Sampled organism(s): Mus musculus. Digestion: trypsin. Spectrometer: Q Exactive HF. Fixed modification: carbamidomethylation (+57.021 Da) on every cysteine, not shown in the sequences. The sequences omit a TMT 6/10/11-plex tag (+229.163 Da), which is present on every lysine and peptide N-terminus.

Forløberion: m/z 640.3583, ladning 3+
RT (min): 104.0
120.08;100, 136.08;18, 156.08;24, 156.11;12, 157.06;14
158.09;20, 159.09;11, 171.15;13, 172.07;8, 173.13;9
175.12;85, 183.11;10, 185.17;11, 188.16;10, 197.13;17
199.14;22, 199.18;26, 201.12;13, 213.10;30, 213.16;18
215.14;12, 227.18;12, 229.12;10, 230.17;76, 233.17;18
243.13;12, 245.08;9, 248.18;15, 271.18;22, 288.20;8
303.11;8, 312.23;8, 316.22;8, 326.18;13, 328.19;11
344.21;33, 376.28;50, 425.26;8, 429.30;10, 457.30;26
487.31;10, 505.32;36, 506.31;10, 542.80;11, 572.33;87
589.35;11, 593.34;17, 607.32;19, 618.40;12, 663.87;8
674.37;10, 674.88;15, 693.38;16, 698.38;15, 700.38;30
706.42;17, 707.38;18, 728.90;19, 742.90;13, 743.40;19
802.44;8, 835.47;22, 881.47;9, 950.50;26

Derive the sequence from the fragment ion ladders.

The precursor, m/z 640.3583 with charge state 3+, has neutral mass 1918.053 Da.

y ladder from the C-terminus, baseline water + proton = 19.018:
y1 175.12: +156.10 = R
y2 288.20: +113.08 = L/I
y4 506.31: +218.11 = possibly A + F
y5 593.34: +87.03 = S
y6 706.42: +113.08 = L/I
y7 835.47: +129.05 = E
y8 950.50: +115.03 = D
Interval from the last y ion to the full peptide (MH+): 968.56 = a gap, not read here

b-ion series, N-terminus onward, starting at 1.007 (a proton):
b1 344.21: +343.20 = N with the terminal +229.16
b2 457.30: +113.09 = L/I
b3 572.33: +115.03 = D
b4 700.38: +128.05 = Q

Joining the ladders at b 700.38 and y 950.50: 269.19 = possibly L/I + R

So far the sequence reads NLDQ[269.19 Da]DELS[218.11 Da]LR, with masses in place of the unread parts. Mass does not tell L from I, so L stands for either.

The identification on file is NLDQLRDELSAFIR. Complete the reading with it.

LR weighs 269.185, for the gap of 269.19.
AF weighs 218.106, for the gap of 218.11.
The peptide's calculated mass is 1918.048 Da.

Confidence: firm
Assignments: 120.08 is imm. F, 572.33 is b3, 175.12 is y1, 230.17 is cleaved tag, 344.21 is b1, 700.38 is b4, 457.30 is b2, 950.50 is y8, 271.18 is y2-NH3, 835.47 is y7, 158.09 is y1-NH3, 743.40 is b11 2+ isotope, 607.32 is b8 2+, 707.38 is b10 2+, 706.42 is y6, 593.34 is y5, 698.38 is b10-H2O 2+, 674.88 is y11 2+ isotope, 742.90 is b11 2+, 201.12 is int LS, 215.14 is int EL-CO, 243.13 is int EL, 542.80 is b7 2+, 229.12 is int LD, 429.30 is a2, 674.37 is y11 2+, 183.11 is int LS-H2O, 506.31 is y4, 173.13 is int LS-CO, 245.08 is int DE, 316.22 is a1, 288.20 is y2, 663.87 is b9 2+